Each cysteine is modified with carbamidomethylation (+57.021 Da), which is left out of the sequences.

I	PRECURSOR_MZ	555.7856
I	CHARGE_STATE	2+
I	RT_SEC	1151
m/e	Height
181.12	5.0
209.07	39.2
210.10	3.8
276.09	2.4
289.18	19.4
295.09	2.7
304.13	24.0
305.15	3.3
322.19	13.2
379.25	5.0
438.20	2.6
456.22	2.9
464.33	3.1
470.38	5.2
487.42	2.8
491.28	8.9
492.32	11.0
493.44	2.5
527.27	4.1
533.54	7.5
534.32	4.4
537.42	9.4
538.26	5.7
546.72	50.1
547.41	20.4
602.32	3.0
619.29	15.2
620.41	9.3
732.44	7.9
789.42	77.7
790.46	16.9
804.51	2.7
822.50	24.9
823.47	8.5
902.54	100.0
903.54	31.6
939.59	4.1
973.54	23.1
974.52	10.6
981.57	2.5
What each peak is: 181.12 (a2), 209.07 (b2), 289.18 (y3), 304.13 (b3-H2O), 322.19 (b3), 379.25 (b4), 464.33 (a5), 487.42 (y10 2+), 491.28 (y5), 492.32 (b5), 493.44 (b5 isotope), 546.72 (parent-H2O 2+), 619.29 (y6), 620.41 (b6), 732.44 (y7), 789.42 (y8), 790.46 (y8 isotope), 804.51 (b8-H2O), 822.50 (b8), 823.47 (b8 isotope), 902.54 (y9), 903.54 (y9 isotope), 973.54 (y10), 974.52 (y10 isotope)
Possible identities: {"HAIGLQSDGGR": "secure"}
Modified residues: none
Calculated mass: 1109.5578 Da
Intensity explained: 86%
Cleavages seen: 7 of 10
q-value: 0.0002
Protein match: PTS system glucose-specific EIICBA component (ptsG, P20166)
Species: Bacillus subtilis
Residues whose order the peaks leave open: S7-D8, G9-R11

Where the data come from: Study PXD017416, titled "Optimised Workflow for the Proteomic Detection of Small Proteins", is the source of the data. Species: Bacillus subtilis subsp. subtilis str. 168. The sample: strain: 168 trp+; material: cells; extract: trypsin digest; method: LTQ Orbitrap Elite, CID. Proteolytic enzyme: trypsin. These are CID spectra. MS2 resolution: low (0.5 m/z tolerance).